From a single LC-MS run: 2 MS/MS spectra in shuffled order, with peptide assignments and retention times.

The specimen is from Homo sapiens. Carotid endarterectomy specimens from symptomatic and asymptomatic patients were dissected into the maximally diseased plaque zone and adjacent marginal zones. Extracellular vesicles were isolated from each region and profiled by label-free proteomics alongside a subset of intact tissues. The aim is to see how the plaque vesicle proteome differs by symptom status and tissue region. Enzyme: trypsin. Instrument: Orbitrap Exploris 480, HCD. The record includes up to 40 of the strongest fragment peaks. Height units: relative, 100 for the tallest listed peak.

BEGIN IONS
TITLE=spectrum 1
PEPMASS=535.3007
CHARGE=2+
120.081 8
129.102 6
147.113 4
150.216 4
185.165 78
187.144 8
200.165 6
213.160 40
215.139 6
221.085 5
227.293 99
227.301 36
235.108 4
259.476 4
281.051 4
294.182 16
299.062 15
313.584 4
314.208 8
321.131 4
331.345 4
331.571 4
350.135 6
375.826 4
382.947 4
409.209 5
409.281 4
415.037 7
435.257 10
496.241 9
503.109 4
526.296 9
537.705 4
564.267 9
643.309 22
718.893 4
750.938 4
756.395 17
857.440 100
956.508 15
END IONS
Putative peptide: IVTLFSDFK
P(correct): 0.99
Peak labels:
120.081,F immonium
129.102,y1-H2O
147.113,y1
185.165,a2
187.144,internal-TL-CO
213.160,b2
215.139,internal-TL
235.108,internal-FS
294.182,y2
314.208,b3
350.135,internal-FSD
409.209,y3
409.281,b4-H2O
496.241,y4
526.296,p-H2O²⁺
643.309,y5
756.395,y6
857.440,y7
956.508,y8
Recorded at 61.6 min

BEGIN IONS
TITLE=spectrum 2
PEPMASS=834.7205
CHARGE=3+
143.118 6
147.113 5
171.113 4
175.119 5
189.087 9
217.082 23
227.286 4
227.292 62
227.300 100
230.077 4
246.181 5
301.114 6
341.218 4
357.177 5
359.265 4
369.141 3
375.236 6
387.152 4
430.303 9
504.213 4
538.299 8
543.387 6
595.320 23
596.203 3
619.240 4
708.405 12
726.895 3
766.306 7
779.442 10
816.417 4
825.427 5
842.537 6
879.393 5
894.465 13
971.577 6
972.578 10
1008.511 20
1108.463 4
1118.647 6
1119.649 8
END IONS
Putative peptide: AVDAM[+15.9949]DFINDATDVNDALGYVTR
P(correct): 0.99
Peak labels:
143.118,a2
171.113,b2
175.119,y1
301.114,internal-NDA
357.177,b4
375.236,y3
504.213,b5
538.299,y4
595.320,y5
619.240,b6
708.405,y6
766.306,b7
779.442,y7
879.393,b8
894.465,y8
1008.511,y9
1108.463,b10
Recorded at 73.9 min